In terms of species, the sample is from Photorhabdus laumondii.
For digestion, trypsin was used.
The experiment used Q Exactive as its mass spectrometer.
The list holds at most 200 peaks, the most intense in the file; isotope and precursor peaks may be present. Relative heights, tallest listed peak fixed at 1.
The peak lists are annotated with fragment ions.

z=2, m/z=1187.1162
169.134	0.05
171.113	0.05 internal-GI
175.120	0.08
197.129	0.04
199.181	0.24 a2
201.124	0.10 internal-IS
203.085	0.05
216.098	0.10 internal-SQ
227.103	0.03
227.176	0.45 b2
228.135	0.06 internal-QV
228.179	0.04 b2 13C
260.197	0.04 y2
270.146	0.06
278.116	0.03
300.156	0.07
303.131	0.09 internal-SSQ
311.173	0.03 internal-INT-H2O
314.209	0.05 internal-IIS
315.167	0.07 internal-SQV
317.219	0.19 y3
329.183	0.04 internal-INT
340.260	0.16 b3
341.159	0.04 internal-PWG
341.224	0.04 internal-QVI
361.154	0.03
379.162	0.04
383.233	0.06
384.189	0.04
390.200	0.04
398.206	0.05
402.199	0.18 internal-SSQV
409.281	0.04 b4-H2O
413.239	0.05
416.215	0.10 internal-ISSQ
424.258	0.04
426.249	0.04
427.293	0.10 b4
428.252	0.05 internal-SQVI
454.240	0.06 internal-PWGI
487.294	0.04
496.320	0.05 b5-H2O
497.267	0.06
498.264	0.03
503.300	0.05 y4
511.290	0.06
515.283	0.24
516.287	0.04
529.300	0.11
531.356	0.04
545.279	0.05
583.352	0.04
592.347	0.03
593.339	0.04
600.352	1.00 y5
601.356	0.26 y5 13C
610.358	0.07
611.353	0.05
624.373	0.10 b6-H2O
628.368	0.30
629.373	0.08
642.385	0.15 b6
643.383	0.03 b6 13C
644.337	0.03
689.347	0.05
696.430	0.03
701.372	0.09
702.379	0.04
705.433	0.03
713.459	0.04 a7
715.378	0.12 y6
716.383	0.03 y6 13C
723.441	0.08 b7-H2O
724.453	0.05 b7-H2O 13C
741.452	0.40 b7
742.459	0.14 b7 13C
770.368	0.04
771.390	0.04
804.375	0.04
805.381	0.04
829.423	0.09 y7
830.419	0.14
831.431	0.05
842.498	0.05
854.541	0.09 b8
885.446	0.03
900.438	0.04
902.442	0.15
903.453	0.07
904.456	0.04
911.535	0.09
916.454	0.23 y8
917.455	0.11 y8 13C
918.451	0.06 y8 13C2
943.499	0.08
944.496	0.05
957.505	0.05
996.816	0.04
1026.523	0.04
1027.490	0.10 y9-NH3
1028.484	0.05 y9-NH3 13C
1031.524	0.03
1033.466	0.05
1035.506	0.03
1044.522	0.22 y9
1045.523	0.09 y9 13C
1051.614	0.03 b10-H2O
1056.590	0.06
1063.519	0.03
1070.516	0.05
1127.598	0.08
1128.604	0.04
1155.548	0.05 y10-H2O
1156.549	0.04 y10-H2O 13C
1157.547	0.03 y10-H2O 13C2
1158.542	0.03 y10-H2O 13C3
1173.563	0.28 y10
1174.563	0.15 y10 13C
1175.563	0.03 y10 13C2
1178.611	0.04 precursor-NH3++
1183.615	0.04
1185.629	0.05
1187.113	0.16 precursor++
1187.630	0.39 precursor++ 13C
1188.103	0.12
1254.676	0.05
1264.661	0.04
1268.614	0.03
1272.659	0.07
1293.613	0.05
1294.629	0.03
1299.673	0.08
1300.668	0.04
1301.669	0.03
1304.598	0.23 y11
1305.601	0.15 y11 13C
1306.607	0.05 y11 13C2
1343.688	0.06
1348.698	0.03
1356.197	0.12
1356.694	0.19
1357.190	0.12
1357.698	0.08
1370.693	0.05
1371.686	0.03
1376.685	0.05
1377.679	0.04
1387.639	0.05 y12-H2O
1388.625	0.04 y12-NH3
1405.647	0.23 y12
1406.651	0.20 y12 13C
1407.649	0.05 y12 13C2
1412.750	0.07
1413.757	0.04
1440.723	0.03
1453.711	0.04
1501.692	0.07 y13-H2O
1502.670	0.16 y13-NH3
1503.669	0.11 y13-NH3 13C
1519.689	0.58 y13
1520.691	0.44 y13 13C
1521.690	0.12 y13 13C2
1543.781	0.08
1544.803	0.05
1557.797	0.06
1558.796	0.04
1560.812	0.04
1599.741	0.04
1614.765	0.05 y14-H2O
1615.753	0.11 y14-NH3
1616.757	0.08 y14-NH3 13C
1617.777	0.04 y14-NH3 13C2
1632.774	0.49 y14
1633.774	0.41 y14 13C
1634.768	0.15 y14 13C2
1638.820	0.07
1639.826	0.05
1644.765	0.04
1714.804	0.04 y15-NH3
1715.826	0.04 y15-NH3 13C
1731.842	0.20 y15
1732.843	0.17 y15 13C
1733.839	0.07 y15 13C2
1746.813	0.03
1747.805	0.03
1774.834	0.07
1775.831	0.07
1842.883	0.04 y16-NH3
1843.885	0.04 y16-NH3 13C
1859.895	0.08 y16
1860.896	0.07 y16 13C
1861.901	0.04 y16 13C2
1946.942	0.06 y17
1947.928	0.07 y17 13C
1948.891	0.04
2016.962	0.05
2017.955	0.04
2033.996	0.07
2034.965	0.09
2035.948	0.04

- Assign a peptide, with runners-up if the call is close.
  LIISSQVINTMEQSNDPWGIK - 99%

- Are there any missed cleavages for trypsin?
  Zero missed sites.